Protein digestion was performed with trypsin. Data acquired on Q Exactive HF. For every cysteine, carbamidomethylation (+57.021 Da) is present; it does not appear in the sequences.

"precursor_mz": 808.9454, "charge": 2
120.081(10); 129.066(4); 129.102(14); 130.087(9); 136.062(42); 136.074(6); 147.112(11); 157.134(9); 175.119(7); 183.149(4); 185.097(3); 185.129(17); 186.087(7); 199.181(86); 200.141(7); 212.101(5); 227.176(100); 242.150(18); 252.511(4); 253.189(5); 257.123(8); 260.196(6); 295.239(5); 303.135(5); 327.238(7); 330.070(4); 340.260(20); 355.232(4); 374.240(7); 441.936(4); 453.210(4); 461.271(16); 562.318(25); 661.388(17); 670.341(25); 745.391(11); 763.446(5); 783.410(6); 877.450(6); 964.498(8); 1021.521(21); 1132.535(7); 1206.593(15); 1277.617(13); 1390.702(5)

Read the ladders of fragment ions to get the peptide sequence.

The precursor m/z of 808.9454 at charge 2+ translates to a neutral mass of 1615.876 Da.

We read the y series from the C-terminus, starting from water plus a proton (19.018):
y1 147.112: +128.094 = K
y2 260.196: +113.084 = L/I
y3 374.240: +114.044 = N
y4 461.271: +87.031 = S
y5 562.318: +101.047 = T
y6 661.388: +99.070 = V
y? 964.498: +303.110 = a stretch that the mass alone does not identify
y? 1021.521: +57.023 = G
y? 1206.593: +185.072 = maybe A + N, or G + Q; order not shown
y? 1277.617: +71.024 = A
y? 1390.702: +113.085 = L/I
Last y ion to whole peptide (MH+): 226.18 = maybe L/I + L/I

For the b series, read from the N-terminus and start from a proton (1.007):
b2 227.176: +226.169 = maybe L/I + L/I
b3 340.260: +113.084 = L/I

These steps get as far as <226.169>LA<185.072>G<303.110>VTSNLK, leaving the gaps open. Each L may be isoleucine.

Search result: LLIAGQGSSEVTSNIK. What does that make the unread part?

226.169: LL, 226.168 by calculation
185.072: GQ, 185.080 by calculation
303.110: SSE, 303.107 by calculation
Calculated mass 1615.878 Da; observed 1615.876 Da.

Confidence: 0.99
Fragment annotation: y1 (147.112); y2 (260.196); y3 (374.240); y4 (461.271); y5 (562.318); y6 (661.388); y9 (964.498); y10 (1021.521); y12 (1206.593); y13 (1277.617); y14 (1390.702); b2 (227.176); b3 (340.260); y1-H2O (129.102); y1-NH3 (130.087); y11-NH3 (1132.535); a2 (199.181); AG internal (129.066); IA-CO internal (157.134); IA internal (185.129); GQ internal (186.087); IAG internal (242.150); AGQ internal (257.123); LIAG internal (355.232)